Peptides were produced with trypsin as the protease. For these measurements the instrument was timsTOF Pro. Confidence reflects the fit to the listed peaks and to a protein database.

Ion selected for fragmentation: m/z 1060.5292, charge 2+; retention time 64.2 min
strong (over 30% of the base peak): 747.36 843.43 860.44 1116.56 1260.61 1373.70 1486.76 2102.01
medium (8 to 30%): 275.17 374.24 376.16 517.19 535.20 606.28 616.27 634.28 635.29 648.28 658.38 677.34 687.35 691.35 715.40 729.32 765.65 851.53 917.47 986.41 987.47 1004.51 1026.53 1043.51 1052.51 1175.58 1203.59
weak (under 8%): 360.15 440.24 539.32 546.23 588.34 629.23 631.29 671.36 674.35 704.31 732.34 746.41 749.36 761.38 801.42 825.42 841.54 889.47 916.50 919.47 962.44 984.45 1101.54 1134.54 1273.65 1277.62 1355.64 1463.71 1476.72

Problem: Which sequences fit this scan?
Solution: GNTFDVLIGSGNTEGNAVVQK [very high, 99%]

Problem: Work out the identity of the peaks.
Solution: 275.17 [y2] | 360.15 [internal SGNT] | 374.24 [y3] | 606.28 [a6] | 616.27 [b6-H2O] | 634.28 [b6] | 658.38 [y6] | 687.35 [y14++] | 715.40 [y7] | 747.36 [b7] | 860.44 [b8] | 889.47 [a9] | 917.47 [b9] | 987.47 [b10-NH3] | 1004.51 [b10] | 1043.51 [b11-H2O] | 1116.56 [y11] | 1203.59 [y12] | 1260.61 [y13] | 1373.70 [y14]

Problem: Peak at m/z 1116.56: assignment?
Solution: That peak, m/z 1116.56, is y11: the last 11 residues (GNTEGNAVVQK), charge 1+.